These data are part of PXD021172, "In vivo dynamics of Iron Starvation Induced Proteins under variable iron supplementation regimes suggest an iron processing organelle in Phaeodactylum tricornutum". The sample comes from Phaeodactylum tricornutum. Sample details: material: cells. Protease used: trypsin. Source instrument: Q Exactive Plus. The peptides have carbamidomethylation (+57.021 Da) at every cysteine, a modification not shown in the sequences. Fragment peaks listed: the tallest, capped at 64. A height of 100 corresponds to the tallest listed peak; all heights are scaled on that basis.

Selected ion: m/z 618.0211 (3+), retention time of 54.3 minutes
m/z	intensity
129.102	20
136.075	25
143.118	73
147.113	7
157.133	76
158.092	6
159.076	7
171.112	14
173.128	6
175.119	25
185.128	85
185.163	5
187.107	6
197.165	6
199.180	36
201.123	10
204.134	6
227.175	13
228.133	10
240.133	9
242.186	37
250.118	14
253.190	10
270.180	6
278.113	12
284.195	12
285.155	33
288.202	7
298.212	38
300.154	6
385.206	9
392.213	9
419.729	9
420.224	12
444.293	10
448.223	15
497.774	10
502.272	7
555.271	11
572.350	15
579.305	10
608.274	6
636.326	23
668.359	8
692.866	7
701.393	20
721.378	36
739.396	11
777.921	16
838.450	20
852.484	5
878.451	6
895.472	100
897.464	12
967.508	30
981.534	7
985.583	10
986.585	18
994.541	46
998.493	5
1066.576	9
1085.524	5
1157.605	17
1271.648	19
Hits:
- ALLIGINYVGHEQGVLR, firm
Modifications: none
Molecular formula: C84H138N24O23
Share of listed intensity explained: 72%
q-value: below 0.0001
Protein: Metacaspase III c (MCA-IIIc, B7G6D3)
Protein's organism: Phaeodactylum tricornutum
Observed mass: 1851.041 Da
Fragment assignments: imm(Y) = 136.075, internal IG-CO = 143.118, a2 = 157.133, y1-NH3 = 158.092, internal IG = 171.112, y1 = 175.119, b2 = 185.128, internal LL-CO = 199.180, internal LL = 227.175, internal IN = 228.133, internal NY-CO = 250.118, internal GVL = 270.180, internal NY = 278.113, internal LIG = 284.195, internal GIN = 285.155, y2 = 288.202, b3 = 298.212, y7 2+ = 419.729, y4 = 444.293, y9 2+ = 497.774, y5 = 572.350, y10 2+ = 579.305, y11 2+ = 636.326, y12 2+ = 692.866, y6 = 701.393, y13 2+ = 721.378, y14 2+ = 777.921, y7 = 838.450, y8-NH3 = 878.451, y8 = 895.472, y9 = 994.541, y10 = 1157.605, y11 = 1271.648